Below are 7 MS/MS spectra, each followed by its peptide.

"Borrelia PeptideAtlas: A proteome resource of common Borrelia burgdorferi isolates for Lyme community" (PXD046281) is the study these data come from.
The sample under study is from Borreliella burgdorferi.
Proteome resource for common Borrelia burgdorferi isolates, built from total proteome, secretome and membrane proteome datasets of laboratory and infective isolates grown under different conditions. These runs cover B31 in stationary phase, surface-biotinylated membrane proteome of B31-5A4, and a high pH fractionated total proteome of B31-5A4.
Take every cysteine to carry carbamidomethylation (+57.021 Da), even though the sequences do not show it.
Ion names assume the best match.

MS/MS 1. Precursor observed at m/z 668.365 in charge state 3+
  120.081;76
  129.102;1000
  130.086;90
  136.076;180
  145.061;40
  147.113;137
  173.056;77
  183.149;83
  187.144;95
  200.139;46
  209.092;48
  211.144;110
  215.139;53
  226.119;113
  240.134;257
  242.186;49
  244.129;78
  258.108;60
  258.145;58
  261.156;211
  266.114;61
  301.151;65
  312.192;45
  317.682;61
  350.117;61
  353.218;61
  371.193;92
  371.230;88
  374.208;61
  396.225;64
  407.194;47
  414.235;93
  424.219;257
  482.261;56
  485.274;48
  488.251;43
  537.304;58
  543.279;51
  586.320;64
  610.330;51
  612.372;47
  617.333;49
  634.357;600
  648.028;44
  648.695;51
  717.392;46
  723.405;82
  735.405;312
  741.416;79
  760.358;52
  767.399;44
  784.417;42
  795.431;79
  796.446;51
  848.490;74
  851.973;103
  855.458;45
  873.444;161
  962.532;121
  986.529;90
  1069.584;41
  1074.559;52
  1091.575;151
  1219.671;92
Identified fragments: y1 = 147.11; y2 = 261.16; y3 = 424.22; y4 = 537.30; y5 = 634.36; y5 2+ = 317.68; y6 = 735.41; y7 = 848.49; y8 = 962.53; y9 = 1091.58; b2 = 258.15; b3 = 371.23; b6 = 741.42; y1-H2O = 129.10; y1-NH3 = 130.09; y2-NH3 = 244.13; y3-NH3 = 407.19; y5-NH3 = 617.33; y6-H2O = 717.39; b2-H2O = 240.13; b3-H2O = 353.22; b4-H2O = 482.26; b6-H2O = 723.41; PI-CO internal = 183.15; IT-CO internal = 187.14; PI internal = 211.14; IT internal = 215.14; KL internal = 242.19; EQ internal = 258.11; ITP internal = 312.19; LEQ internal = 371.19; PIY internal = 374.21; PIYN internal = 488.25; immonium Y = 136.08
Top hit: EKLEQIK[+42.0106]ENITPIYNK as its M+1 isotope, probability 0.85; or [+42.0106]-EKLEQIKENITPIYNK as its M+1 isotope, probability 0.15
Positional isomers that this scan does not fully resolve.

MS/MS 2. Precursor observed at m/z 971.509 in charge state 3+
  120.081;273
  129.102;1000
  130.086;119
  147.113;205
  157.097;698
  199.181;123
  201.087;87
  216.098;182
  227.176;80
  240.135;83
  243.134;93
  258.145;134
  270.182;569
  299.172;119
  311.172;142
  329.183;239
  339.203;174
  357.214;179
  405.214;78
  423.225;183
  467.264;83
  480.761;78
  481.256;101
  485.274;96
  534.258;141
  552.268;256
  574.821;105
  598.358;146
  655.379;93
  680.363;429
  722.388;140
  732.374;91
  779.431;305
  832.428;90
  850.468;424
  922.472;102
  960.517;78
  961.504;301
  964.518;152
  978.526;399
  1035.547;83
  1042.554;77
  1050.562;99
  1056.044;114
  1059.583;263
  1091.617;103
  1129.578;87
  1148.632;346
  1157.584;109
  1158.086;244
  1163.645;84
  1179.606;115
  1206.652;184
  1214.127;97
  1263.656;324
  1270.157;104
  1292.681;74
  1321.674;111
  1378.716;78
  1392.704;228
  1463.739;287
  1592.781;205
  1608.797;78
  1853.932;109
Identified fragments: y1 = 147.11; y3 = 423.23; y4 = 552.27; y5 = 680.36; y6 = 779.43; y7 = 850.47; y8 = 978.53; y9 = 1091.62; y10 = 1148.63; y10 2+ = 574.82; y11 = 1263.66; y12 = 1392.70; y13 = 1463.74; y13 2+ = 732.37; y14 = 1592.78; y20 2+ = 1157.58; y21 2+ = 1214.13; y24 2+ = 1378.72; b9 = 1059.58; b10 = 1206.65; y1-H2O = 129.10; y1-NH3 = 130.09; y2-H2O = 258.15; y3-H2O = 405.21; y4-H2O = 534.26; y8-H2O = 960.52; y8-NH3 = 961.50; y8-H2O 2+ = 480.76; y8-NH3 2+ = 481.26; b9-NH3 = 1042.55; EA internal = 201.09; Q[+0.9840]L internal = 243.13; GIQ internal = 299.17; VKE-H2O internal = 339.20; VKE internal = 357.21; immonium F = 120.08; y20 2+ iso1 = 1158.09
Top hit: [+42.0106]-ILSQ[+0.9840]LGFKEFLEAEDGIQAVKEFEK as its M+1 isotope, probability 0.90

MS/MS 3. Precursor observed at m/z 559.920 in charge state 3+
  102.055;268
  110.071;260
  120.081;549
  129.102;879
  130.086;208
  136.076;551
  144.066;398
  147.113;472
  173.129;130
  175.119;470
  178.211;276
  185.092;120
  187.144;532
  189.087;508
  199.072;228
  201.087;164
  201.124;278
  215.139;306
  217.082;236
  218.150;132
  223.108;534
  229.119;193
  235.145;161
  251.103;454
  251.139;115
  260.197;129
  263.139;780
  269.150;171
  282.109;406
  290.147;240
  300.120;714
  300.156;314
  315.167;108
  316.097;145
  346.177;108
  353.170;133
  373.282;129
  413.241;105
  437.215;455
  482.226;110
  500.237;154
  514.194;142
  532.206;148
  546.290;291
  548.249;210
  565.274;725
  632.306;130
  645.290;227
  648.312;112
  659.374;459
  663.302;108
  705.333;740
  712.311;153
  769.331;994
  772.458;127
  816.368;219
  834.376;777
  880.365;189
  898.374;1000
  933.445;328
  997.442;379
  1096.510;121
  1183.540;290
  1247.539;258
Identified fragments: y1 = 175.12; y2 = 290.15; y3 = 437.22; y4 = 565.27; y5 = 712.31; y6 = 769.33; y7 = 898.37; y8 = 997.44; y10 = 1247.54; b2 = 217.08; y4-NH3 = 548.25; y5-CH4SO = 648.31; y6-CH4SO = 705.33; y7-CH4SO = 834.38; y7-H2O = 880.37; y8-CH4SO = 933.45; y9-CH4SO = 1096.51; y10-CH4SO = 1183.54; b2-H2O = 199.07; b3-H2O = 300.12; b5-H2O = 500.24; b6-H2O = 663.30; a2 = 189.09; immonium E = 102.06; immonium F = 120.08; immonium Y = 136.08
Top hit: DTTISYVEGM[+15.9949]QFDR, probability 0.99

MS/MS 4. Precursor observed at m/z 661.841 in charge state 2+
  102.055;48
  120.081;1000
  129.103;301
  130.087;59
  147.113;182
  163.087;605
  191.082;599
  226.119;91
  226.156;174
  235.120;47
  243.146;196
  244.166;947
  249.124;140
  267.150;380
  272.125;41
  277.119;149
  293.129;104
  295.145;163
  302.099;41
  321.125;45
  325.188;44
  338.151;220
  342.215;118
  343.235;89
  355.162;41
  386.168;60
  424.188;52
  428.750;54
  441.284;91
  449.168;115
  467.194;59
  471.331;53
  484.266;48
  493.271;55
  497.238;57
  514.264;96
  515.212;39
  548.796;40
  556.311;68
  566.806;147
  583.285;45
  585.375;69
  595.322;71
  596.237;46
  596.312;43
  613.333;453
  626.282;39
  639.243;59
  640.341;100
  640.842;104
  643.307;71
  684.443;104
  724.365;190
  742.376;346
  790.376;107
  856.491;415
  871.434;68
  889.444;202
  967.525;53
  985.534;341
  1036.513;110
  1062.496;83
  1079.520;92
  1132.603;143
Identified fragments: y1 = 147.11; y2 = 244.17; y3 = 343.24; y4 = 471.33; y5 = 585.38; y6 = 684.44; y8 = 856.49; y8 2+ = 428.75; y9 = 985.53; y9 2+ = 493.27; y10 = 1132.60; y10 2+ = 566.81; y1-H2O = 129.10; y1-NH3 = 130.09; y2-H2O = 226.16; y9-H2O = 967.53; y9-H2O 2+ = 484.27; GDV internal = 272.13; EGD internal = 302.10; VNK internal = 342.22; GDVN internal = 386.17; VNKV internal = 441.28; FEGD internal = 449.17; immonium E = 102.06; immonium F = 120.08
Top hit: [+42.0106]-FFEGDVNKVPK as its M+1 isotope, probability 0.90

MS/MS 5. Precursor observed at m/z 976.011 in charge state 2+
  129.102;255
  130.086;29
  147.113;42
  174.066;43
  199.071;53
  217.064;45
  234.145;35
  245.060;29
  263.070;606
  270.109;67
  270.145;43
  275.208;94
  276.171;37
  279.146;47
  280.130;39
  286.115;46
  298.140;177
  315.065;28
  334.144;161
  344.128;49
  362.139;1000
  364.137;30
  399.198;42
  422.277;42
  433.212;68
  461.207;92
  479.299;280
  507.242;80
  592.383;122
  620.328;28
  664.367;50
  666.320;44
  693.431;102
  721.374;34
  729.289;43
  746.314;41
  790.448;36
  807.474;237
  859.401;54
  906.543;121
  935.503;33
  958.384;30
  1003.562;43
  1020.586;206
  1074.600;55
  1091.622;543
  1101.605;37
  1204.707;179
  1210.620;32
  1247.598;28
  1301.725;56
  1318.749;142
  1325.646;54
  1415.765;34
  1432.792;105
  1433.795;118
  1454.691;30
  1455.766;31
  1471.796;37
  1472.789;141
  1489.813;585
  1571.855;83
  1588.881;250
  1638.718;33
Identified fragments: y1 = 147.11; y2 = 275.21; y3 = 422.28; y4 = 479.30; y5 = 592.38; y6 = 693.43; y7 = 807.47; y8 = 906.54; y9 = 1020.59; y10 = 1091.62; y11 = 1204.71; y12 = 1318.75; y13 = 1432.79; y14 = 1489.81; y15 = 1588.88; b2 = 263.07; b3 = 362.14; b4 = 461.21; b7 = 746.31; b8 = 859.40; y1-H2O = 129.10; y1-NH3 = 130.09; y7-NH3 = 790.45; y9-NH3 = 1003.56; y10-NH3 = 1074.60; y12-NH3 = 1301.73; y13-NH3 = 1415.77; y14-H2O = 1471.80; y14-NH3 = 1472.79; y15-NH3 = 1571.86; b2-CH4SO = 199.07; b2-H2O = 245.06; b3-CH4SO = 298.14; b3-H2O = 344.13; b7-NH3 = 729.29; b14-NH3 = 1454.69; a3 = 334.14; a4 = 433.21; FK internal = 276.17; GNN internal = 286.12; GNNI internal = 399.20; y13 iso1 = 1433.80
Top hit: M[+15.9949]DVVGNNIANVNTIGFKK as its M+1 isotope, probability 0.99

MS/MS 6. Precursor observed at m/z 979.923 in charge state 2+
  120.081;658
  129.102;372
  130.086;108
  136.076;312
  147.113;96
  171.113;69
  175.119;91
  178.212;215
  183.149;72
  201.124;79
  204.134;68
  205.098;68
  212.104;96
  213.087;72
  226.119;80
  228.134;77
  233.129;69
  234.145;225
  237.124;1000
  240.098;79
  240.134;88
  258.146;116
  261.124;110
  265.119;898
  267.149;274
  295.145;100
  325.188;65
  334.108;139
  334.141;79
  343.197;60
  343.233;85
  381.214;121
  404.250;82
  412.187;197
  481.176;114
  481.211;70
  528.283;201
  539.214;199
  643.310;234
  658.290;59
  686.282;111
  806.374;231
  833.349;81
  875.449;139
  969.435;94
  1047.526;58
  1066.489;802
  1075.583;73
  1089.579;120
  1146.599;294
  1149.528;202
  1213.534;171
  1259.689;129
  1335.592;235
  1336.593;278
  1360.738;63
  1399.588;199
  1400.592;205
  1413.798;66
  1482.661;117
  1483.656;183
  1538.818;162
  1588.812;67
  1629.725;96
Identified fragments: y1 = 147.11; y2 = 234.15; y3 = 381.21; y4 = 528.28; y5 = 643.31; y6 = 806.37; y7 = 969.44; y8 = 1066.49; y9 = 1213.53; y11 = 1399.59; b2 = 265.12; b3 = 412.19; y1-H2O = 129.10; y1-NH3 = 130.09; y9-CH4SO = 1149.53; y11-CH4SO = 1335.59; y12-CH4SO = 1482.66; y13-CH4SO = 1629.73; a2 = 237.12; FG internal = 205.10; PY-CO internal = 233.13; PY internal = 261.12; FF-CO internal = 267.15; FF internal = 295.15; GEM[+15.9949] internal = 334.11; FGE internal = 334.14; FGEM[+15.9949] internal = 481.18; FFGE internal = 481.21; PYYD internal = 539.21; PYYDF internal = 686.28; PYYDFF internal = 833.35; immonium F = 120.08; immonium Y = 136.08; y11-CH4SO iso1 = 1336.59; y11 iso1 = 1400.59; y12-CH4SO iso1 = 1483.66
Top hit: TYFFGEM[+15.9949]PYYDFFSK as its M+1 isotope, probability 0.99

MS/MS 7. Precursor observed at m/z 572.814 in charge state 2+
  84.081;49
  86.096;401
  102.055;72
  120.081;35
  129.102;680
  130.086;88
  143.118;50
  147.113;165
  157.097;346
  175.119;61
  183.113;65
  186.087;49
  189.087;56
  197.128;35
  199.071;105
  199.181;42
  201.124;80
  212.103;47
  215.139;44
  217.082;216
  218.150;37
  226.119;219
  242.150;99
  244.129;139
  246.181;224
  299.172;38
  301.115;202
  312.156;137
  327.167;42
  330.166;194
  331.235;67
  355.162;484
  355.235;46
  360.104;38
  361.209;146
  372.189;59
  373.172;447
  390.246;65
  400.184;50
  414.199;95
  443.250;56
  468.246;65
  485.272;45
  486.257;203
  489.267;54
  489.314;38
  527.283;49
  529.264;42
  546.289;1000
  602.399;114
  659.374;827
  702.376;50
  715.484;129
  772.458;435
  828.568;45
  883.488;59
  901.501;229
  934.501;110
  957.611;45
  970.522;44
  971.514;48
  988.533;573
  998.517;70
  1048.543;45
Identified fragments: y1 = 147.11; y2 = 246.18; y3 = 361.21; y4 = 489.27; y5 = 546.29; y6 = 659.37; y7 = 772.46; y8 = 901.50; y9 = 988.53; y1-H2O = 129.10; y1-NH3 = 130.09; y5-NH3 = 529.26; y8-H2O = 883.49; y9-H2O = 970.52; y9-NH3 = 971.51; y9-NH3 2+ = 486.26; a2 = 215.14; GQ internal = 186.09; SE-CO internal = 189.09; SE-H2O internal = 199.07; SE internal = 217.08; LGQ internal = 299.17; GQD internal = 301.12; SEL-H2O internal = 312.16; SEL internal = 330.17; GQDV internal = 400.18; LGQD internal = 414.20; SELL internal = 443.25; immonium K-NH3 = 84.08; immonium L/I = 86.10; immonium E = 102.06
Top hit: [+42.0106]-LSELLGQDVK as its M+1 isotope, probability 0.90